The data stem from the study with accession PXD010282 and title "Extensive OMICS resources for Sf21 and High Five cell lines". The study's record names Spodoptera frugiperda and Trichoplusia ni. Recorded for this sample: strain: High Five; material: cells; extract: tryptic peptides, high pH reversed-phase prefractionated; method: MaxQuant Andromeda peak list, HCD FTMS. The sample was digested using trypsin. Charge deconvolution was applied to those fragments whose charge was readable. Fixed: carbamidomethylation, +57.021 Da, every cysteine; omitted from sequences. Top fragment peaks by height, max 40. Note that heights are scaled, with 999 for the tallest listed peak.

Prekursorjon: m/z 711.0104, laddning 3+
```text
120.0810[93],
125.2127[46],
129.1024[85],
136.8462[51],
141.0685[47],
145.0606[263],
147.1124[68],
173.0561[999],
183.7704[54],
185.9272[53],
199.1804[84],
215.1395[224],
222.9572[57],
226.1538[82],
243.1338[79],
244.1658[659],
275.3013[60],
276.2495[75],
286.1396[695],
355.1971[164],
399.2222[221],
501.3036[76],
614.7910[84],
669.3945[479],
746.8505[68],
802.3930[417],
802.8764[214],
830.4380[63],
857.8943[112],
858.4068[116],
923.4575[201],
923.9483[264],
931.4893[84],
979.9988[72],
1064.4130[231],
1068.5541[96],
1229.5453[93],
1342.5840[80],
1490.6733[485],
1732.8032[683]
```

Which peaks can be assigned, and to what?
147.1124 (y1), 244.1658 (y2), 501.3036 (y4), 669.3945 (y6), 931.4893 (y8), 1068.5541 (y9), 614.7910 (y10^2), 1490.6733 (y12), 1732.8032 (y14), 923.4575 (y15^2), 979.9988 (y16^2), 173.0561 (b1), 286.1396 (b2), 399.2222 (b3), 129.1024 (y1-H2O), 226.1538 (y2-H2O), 355.1971 (y3-H2O), 857.8943 (y14-H2O^2), 145.0606 (a1), 215.1395 (internal IE-CO), 243.1338 (internal IE), 120.0810 (Imm-F)

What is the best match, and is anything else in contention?
[Carbamyl]-ELIEIFDCHFDPAKEPK
Estimated confidence: 0.90
Also possible: n/a

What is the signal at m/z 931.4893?
m/z 931.4893 = y8; the last 8 residues (FDPAKEPK), charge 1+.

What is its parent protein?
Maternal protein exuperantia (LOC118269149, A0A9R0DWZ9, Spodoptera frugiperda), residues 335 to 351 (other genes whose proteins hold it: 2).

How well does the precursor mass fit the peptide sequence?
Calculated m/z 711.0103 implies an error of +0.1 ppm.